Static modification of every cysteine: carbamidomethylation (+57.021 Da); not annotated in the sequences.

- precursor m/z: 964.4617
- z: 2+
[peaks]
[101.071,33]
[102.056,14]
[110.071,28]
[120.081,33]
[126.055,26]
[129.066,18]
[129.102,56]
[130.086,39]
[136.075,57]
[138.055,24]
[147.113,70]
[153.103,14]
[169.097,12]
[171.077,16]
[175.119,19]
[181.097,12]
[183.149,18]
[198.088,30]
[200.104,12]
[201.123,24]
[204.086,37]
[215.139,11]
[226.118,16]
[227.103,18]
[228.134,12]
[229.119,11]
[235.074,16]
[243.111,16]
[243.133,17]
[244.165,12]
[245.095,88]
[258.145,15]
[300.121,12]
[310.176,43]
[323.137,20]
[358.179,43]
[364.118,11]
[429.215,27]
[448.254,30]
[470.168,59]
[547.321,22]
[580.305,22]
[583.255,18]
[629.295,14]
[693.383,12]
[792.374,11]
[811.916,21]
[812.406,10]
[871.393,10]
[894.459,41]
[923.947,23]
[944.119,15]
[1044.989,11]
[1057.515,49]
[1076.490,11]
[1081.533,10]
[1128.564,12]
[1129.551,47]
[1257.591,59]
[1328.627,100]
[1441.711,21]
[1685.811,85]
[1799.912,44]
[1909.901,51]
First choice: QNPM[Oxidation]LAEAYSNLGNVYK
Match confidence: 99%
Molecular formula: C84H130N22O28S; Precursor mass error: -3.0 ppm; Share of listed intensity explained: 57%; Source protein: UDP-N-acetylglucosamine--peptide N-acetylglucosaminyltransferase 110 kDa subunit (ogt.1, Q5GA13); Protein's organism: Danio rerio; Measured neutral mass: 1926.909 Da
Fragment matches: a1 101.071, immonium E 102.056, y1-H2O 129.102, y1-NH3 130.086, immonium Y 136.075, y1 147.113, int. NL 228.134, b2 243.111, int. PM[Oxidation] 245.095, y2 310.176, b3-NH3 323.137, int. PM[Oxidation]L 358.179, int. PM[Oxidation]LA 429.215, b4-NH3 470.168, y5 580.305, b5-NH3 583.255, y11²⁺ 629.295, y6 693.383, b8 871.393, y8 894.459, y9 1057.515, y10 1128.564, y11 1257.591, y12 1328.627, y13 1441.711, y15 1685.811

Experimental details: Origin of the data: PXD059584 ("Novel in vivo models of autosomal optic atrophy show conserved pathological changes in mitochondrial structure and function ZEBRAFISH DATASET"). The sample derives from Danio rerio. Protein cleavage by trypsin. Instrument for these spectra: Q Exactive. Peaks come from MaxQuant's processed lists, in which most multiply charged fragments are given as 1+.